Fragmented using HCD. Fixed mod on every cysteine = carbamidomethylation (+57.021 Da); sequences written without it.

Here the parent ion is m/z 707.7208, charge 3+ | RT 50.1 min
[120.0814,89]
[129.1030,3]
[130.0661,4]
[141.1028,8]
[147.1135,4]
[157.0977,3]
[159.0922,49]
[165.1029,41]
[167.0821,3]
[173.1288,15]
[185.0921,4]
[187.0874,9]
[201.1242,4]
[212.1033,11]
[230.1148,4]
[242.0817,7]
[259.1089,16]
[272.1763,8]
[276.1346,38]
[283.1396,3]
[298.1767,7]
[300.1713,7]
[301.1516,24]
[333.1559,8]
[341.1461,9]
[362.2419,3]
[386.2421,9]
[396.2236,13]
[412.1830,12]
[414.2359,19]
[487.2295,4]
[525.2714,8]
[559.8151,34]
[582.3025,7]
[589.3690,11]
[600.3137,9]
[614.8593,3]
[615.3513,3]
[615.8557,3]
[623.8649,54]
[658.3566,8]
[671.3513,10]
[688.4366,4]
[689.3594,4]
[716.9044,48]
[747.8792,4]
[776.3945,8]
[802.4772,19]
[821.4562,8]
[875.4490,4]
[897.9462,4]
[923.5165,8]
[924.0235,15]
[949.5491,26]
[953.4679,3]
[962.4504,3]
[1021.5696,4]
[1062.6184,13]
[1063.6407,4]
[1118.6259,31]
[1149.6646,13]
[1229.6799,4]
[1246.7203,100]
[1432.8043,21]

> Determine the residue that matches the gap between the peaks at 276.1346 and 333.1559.
The gap is 57.0213, which matches glycine (G), residue mass 57.0215.

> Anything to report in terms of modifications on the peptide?
The answer is no.

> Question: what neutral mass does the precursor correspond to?
In daltons, 2120.141, from (m/z − 1.00728) × 3.

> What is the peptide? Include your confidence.
FQGTAAIWPSLFNVNLSKK - 99%

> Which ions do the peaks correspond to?
120.08 immonium F, 129.10 y1-H2O, 147.11 y1, 157.10 int. PS-CO, 159.09 immonium W, 167.08 int. PS-H2O, 173.13 int. SL-CO, 185.09 int. PS, 201.12 int. SL, 212.10 int. GTA-H2O, 230.11 int. GTA, 259.11 b2-NH3, 272.18 int. IW-CO, 276.13 b2, 298.18 int. PSL, 300.17 int. IW, 301.15 int. GTAA, 333.16 b3, 362.24 y3, 414.24 int. VNLS, 487.23 b5-H2O, 589.37 y5, 614.86 y11-H2O++, 615.35 y11-NH3++, 615.86 y11-NH3++ isotope, 623.86 y11++, 658.36 int. PSLFNV, 671.35 b7-H2O, 688.44 y6, 689.36 b7, 716.90 y12++, 802.48 y7, 875.45 b8, 923.52 y17++, 924.02 y17++ isotope, 949.55 y8, 1149.66 y10, 1229.68 y11-NH3, 1246.72 y11, 1432.80 y12

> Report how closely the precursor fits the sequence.
The theoretical value, m/z 707.7212, yields a relative error of -0.6 ppm.

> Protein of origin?
Ligand-gated cation channel ZACN (ZACN, Q401N2), residues 27 to 45.